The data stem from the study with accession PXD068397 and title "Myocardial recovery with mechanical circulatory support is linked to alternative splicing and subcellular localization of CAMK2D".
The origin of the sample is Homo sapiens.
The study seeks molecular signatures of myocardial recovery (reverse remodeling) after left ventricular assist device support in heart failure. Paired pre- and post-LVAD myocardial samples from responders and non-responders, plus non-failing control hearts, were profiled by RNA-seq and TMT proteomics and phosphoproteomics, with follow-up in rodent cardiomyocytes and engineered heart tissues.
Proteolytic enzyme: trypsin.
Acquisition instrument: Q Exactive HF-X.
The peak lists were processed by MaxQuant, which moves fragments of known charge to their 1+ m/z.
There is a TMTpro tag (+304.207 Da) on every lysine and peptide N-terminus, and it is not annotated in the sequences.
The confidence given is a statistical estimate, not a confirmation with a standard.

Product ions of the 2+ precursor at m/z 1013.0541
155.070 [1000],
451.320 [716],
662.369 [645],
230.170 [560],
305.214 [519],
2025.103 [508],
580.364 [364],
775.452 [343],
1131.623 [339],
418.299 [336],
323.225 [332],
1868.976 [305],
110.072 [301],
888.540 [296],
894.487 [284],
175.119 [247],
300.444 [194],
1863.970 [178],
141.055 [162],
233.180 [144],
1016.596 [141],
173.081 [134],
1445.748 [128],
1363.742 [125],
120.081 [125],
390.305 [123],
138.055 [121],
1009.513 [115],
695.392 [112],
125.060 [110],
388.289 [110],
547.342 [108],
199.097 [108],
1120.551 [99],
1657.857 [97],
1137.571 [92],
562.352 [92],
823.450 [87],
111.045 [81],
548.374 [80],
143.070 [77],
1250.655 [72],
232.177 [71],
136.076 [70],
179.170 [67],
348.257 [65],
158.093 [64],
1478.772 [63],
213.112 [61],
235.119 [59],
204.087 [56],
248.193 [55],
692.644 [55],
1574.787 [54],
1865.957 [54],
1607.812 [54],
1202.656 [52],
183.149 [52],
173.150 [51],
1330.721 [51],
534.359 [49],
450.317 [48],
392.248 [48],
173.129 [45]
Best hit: LEDLLQDAQDEK
P(correct): 99%
Also possible: none
Modified residues: only the fixed ones
Chemical formula: C75[13C]14H147N17[15N]4O31
Error: +0.7 ppm
Bond coverage: 11 of 11
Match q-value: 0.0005
Source protein: Plectin (PLEC, Q15149)
Species: Homo sapiens
Stretches of unproven order: none
Ions assigned:
155.070 [1000] [?],
451.320 [716] [y(1)],
662.369 [645] [b(3)],
230.170 [560] [?],
305.214 [519] [intact tag],
2025.103 [508] [prec],
580.364 [364] [y(2)],
775.452 [343] [b(4)],
1131.623 [339] [b(7)],
418.299 [336] [b(1)],
323.225 [332] [?],
1868.976 [305] [?],
110.072 [301] [?],
888.540 [296] [b(5)],
894.487 [284] [y(5)],
175.119 [247] [?],
300.444 [194] [?],
1863.970 [178] [?],
141.055 [162] [?],
233.180 [144] [?],
1016.596 [141] [b(6)],
173.081 [134] [?],
1445.748 [128] [b(10)],
1363.742 [125] [y(9)],
120.081 [125] [?],
390.305 [123] [a(1)],
138.055 [121] [?],
1009.513 [115] [y(6)],
695.392 [112] [y(3)],
125.060 [110] [?],
388.289 [110] [?],
547.342 [108] [b(2)],
199.097 [108] [?],
1120.551 [99] [y(7)-NH3],
1657.857 [97] [?],
1137.571 [92] [y(7)],
562.352 [92] [y(2)-H2O],
823.450 [87] [y(4)],
111.045 [81] [?],
548.374 [80] [?],
143.070 [77] [?],
1250.655 [72] [y(8)],
232.177 [71] [?],
136.076 [70] [?],
179.170 [67] [?],
348.257 [65] [?],
158.093 [64] [?],
1478.772 [63] [y(10)],
213.112 [61] [?],
235.119 [59] [?],
204.087 [56] [?],
248.193 [55] [?],
692.644 [55] [?],
1574.787 [54] [b(11)],
1865.957 [54] [?],
1607.812 [54] [y(11)],
1202.656 [52] [b(8)],
183.149 [52] [?],
173.150 [51] [?],
1330.721 [51] [b(9)],
534.359 [49] [?],
450.317 [48] [?],
392.248 [48] [?],
173.129 [45] [?]